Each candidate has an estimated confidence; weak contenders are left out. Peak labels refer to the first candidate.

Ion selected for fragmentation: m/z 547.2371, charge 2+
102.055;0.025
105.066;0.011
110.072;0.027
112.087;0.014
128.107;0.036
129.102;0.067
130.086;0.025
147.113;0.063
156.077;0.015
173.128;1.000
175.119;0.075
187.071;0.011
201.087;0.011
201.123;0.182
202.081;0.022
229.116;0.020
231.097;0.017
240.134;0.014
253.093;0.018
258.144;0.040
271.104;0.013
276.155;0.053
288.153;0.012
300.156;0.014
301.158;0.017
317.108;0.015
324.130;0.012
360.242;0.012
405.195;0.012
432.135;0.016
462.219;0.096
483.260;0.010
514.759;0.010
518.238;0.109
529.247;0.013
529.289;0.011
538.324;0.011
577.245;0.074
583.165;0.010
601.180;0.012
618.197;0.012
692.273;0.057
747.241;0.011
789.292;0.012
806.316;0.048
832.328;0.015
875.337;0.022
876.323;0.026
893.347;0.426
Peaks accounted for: 102.055 immonium E | 129.102 y(1)-H2O | 130.086 y(1)-NH3 | 147.113 y(1) | 173.128 a(2) | 187.071 int(GE) | 201.123 b(2) | 202.081 int(SN) | 258.144 y(2)-H2O | 276.155 y(2) | 288.153 b(3) | 317.108 int(SND) | 405.195 y(3) | 432.135 int(SNDD) | 462.219 y(4) | 577.245 y(5) | 692.273 y(6) | 789.292 y(7)-NH3 | 806.316 y(7) | 875.337 y(8)-H2O | 876.323 y(8)-NH3 | 893.347 y(8)
Plausible peptides:
* SISNDDGEEK: almost certain
Precursor mass error: +2.3 ppm | Protein match: Biorientation of chromosomes in cell division protein 1-like 1 (BOD1L1, Q8NFC6) | Residues: 2930-2939 | Measured neutral mass: 1092.460 Da | Residues whose order the peaks leave open: S1-I2

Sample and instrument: The sample analysed here came from Homo sapiens. Recorded for this sample: material: cell line; strain: PEO4. Digest: trypsin. Dissociation method: HCD.